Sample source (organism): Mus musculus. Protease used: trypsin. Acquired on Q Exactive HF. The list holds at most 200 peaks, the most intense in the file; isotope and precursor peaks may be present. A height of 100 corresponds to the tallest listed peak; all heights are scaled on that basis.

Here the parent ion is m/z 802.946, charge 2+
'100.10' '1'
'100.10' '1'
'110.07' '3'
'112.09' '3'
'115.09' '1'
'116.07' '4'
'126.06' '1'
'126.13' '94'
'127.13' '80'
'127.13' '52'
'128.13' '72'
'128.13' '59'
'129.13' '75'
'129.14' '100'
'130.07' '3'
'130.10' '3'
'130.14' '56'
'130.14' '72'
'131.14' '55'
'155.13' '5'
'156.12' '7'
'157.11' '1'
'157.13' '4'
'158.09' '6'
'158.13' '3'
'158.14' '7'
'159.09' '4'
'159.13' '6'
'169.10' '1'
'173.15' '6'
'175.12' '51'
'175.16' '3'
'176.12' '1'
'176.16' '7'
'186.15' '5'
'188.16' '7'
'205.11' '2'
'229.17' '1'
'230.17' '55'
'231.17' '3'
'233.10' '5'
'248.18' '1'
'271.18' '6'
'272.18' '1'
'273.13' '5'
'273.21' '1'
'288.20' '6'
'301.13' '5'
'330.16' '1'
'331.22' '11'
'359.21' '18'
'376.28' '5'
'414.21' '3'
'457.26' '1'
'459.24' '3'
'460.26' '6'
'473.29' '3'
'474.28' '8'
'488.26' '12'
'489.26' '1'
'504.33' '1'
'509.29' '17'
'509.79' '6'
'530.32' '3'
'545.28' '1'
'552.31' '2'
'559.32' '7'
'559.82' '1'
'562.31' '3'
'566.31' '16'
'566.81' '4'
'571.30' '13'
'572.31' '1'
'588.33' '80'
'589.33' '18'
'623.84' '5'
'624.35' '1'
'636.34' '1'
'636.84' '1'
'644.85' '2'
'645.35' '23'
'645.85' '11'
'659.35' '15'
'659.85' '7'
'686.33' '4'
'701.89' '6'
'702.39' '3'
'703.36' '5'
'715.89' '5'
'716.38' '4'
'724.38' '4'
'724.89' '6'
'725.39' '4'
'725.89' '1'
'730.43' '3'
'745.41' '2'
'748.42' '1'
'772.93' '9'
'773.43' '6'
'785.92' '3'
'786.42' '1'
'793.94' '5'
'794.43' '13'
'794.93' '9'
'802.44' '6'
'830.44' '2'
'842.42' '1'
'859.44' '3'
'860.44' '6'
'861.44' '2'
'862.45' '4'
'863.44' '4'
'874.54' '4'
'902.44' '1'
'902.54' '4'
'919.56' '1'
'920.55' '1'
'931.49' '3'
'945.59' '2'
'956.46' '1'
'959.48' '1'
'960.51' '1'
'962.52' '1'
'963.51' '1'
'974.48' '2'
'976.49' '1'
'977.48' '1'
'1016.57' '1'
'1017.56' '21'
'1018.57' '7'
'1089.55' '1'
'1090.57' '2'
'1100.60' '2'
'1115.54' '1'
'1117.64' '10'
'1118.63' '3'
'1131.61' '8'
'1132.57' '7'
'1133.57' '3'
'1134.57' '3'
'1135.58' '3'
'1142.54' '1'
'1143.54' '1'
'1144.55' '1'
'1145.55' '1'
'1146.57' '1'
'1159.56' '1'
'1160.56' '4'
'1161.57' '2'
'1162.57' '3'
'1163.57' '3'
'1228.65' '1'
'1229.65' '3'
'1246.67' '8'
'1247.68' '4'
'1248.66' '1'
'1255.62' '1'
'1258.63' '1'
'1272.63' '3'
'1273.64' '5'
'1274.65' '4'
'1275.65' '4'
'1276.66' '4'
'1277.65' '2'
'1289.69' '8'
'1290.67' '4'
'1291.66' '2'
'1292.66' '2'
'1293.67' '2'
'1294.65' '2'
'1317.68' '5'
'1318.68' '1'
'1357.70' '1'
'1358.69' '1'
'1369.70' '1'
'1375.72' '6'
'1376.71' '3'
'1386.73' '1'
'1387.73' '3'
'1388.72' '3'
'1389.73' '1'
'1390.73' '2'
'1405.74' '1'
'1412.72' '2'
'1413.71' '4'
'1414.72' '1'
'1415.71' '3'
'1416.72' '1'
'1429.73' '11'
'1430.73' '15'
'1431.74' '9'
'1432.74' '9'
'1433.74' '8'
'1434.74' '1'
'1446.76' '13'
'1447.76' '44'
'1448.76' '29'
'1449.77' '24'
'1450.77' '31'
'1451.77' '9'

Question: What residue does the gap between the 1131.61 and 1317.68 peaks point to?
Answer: Gap 186.07: tryptophan (W), residue mass 186.08.

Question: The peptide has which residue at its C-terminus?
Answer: It is arginine (R).

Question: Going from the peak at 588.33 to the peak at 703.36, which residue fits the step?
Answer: The separation is 115.03, consistent with aspartate (D) at residue mass 115.03.

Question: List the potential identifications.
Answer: (tmt)-EEGK(tmt)DNWIR 0.99

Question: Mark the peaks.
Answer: 175.12 y1 | 288.20 y2 | 474.28 y3 | 588.33 y4 | 703.36 y5 | 1117.64 y7 | 559.32 y7 2+ | 1246.67 y8 | 623.84 y8 2+ | 359.21 b1 | 488.26 b2 | 545.28 b3 | 902.54 b4 | 1017.56 b5 | 509.29 b5 2+ | 1131.61 b6 | 566.31 b6 2+ | 1317.68 b7 | 659.35 b7 2+ | 715.89 b8 2+ | 157.11 y1-H2O | 158.09 y1-NH3 | 271.18 y2-NH3 | 457.26 y3-NH3 | 571.30 y4-NH3 | 686.33 y5-NH3 | 1100.60 y7-NH3 | 1229.65 y8-NH3 | 331.22 a1 | 460.26 a2 | 874.54 a4 | 1289.69 a7 | 793.94 parent-H2O 2+ | 794.43 parent-NH3 2+ | 273.13 NW-CO internal | 301.13 NW internal | 414.21 NWI internal | 473.29 K(tmt)D internal | 530.32 GK(tmt)D internal | 112.09 immonium R-NH3 | 159.09 immonium W | 230.17 intact tag | 126.13 reporter ion | 127.13 reporter ion | 127.13 reporter ion | 128.13 reporter ion | 128.13 reporter ion | 129.13 reporter ion | 129.14 reporter ion | 130.14 reporter ion | 130.14 reporter ion | 131.14 reporter ion | 176.12 y1 13C | 231.17 intact tag 13C | 272.18 y2-NH3 13C | 489.26 b2 13C | 509.79 b5 2+ 13C | 559.82 y7 2+ 13C | 566.81 b6 2+ 13C | 572.31 y4-NH3 13C | 589.33 y4 13C | 624.35 y8 2+ 13C | 659.85 b7 2+ 13C | 794.93 parent-NH3 2+ 13C | 1018.57 b5 13C | 1118.63 y7 13C | 1247.68 y8 13C | 1318.68 b7 13C